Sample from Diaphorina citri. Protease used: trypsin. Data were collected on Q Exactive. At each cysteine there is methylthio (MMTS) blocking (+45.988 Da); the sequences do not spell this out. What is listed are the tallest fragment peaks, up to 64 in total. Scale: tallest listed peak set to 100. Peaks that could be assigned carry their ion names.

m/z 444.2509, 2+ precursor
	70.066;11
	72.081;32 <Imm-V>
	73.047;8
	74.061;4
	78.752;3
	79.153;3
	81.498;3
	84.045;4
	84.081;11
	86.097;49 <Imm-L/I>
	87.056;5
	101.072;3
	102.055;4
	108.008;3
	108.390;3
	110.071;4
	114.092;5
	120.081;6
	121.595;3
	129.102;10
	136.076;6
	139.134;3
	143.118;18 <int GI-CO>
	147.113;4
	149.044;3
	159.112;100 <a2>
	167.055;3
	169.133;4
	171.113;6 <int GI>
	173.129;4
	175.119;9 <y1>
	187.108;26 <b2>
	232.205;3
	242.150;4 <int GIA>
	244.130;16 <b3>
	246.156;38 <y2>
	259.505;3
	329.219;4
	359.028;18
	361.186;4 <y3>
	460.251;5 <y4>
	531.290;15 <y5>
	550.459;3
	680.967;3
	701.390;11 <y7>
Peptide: SVGIAVDAR
Certainty: confident
Other candidates: -
Mods: none | Cleavages seen: 7 of 8 | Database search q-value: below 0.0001 | From protein: 60S ribosomal protein L13 (LOC103506989, Q0PXV2) | Residues: 93-101 | Precursor neutral mass: 886.487 Da | Stretches of unproven order: S1-V2